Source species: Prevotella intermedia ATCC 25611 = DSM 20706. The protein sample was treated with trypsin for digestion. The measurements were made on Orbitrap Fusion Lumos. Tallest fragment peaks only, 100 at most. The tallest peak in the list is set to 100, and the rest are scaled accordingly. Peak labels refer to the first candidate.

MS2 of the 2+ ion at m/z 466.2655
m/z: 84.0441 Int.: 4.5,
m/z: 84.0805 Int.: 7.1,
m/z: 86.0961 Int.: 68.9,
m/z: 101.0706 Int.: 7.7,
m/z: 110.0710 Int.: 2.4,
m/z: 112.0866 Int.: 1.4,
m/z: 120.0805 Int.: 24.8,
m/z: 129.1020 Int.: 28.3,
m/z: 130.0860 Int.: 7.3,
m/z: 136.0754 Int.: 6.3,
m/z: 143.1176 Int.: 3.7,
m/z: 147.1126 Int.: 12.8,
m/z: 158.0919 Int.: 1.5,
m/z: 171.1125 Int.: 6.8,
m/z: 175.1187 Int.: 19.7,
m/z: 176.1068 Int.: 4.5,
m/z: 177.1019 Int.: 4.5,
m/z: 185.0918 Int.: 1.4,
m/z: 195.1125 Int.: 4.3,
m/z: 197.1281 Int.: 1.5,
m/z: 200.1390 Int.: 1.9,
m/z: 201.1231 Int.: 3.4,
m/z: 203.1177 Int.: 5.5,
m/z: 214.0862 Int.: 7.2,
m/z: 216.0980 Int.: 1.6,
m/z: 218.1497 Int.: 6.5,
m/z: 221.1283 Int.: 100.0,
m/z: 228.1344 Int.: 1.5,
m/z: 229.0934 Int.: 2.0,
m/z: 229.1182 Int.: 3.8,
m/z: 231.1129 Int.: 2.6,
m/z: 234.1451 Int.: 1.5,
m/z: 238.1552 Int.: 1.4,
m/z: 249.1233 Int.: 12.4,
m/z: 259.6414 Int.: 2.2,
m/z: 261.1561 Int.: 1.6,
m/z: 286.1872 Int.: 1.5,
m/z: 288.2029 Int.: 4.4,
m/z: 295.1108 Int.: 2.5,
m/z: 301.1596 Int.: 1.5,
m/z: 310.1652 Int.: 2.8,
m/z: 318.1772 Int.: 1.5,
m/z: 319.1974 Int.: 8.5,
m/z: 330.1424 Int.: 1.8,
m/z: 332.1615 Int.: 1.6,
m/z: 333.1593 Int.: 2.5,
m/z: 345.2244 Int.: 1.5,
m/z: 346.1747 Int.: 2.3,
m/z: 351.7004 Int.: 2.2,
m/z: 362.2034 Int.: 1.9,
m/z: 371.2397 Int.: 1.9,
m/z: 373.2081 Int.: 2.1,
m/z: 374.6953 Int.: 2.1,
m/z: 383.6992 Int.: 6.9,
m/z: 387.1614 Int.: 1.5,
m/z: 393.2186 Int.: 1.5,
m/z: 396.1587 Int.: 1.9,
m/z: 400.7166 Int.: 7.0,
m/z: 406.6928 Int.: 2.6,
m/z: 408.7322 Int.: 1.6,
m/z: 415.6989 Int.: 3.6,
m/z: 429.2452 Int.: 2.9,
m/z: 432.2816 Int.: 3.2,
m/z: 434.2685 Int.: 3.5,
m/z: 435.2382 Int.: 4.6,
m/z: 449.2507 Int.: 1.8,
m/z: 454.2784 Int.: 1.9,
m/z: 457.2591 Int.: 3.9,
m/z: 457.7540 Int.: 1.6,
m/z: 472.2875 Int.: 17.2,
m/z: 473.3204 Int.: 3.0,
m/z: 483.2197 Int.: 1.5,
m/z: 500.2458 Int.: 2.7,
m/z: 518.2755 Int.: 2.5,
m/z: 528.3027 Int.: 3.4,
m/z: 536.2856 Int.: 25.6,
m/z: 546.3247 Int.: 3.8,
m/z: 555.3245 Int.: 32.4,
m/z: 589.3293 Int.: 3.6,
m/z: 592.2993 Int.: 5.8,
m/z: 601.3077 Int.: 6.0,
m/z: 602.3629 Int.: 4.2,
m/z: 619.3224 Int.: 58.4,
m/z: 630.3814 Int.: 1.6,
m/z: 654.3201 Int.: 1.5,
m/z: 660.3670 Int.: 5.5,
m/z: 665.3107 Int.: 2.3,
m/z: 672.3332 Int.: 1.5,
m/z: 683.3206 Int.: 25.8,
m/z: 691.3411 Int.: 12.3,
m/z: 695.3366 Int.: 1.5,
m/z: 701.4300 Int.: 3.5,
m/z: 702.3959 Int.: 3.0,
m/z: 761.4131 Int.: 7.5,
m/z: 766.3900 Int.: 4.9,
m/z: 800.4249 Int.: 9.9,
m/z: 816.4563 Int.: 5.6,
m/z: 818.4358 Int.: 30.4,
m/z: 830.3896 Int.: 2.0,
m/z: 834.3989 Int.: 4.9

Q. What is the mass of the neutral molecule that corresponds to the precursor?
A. M = (m/z − 1.00728) × 2 = 930.516 Da.

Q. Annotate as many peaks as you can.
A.
* 147.11 = y1
* 218.15 = y2
* 319.20 = y3
* 432.28 = y4
* 546.32 = y5
* 660.37 = y6
* 761.41 = y7
* 818.44 = y8
* 171.11 = b2
* 500.25 = b5
* 129.10 = y1-H2O
* 130.09 = y1-NH3
* 200.14 = y2-H2O
* 201.12 = y2-NH3
* 800.42 = y8-H2O
* 400.72 = y8-H2O^2
* 483.22 = b5-NH3
* 143.12 = a2
* 457.26 = parent-H2O^2
* 457.75 = parent-NH3^2
* 330.14 = TNN internal
* 387.16 = GTNN internal
* 84.08 = imm K-NH3
* 86.10 = imm L/I

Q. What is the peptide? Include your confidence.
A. IGTNNLTAK - 99%

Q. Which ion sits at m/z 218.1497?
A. What appears at m/z 218.1497 is y2, namely the last 2 residues (AK), charge 1+.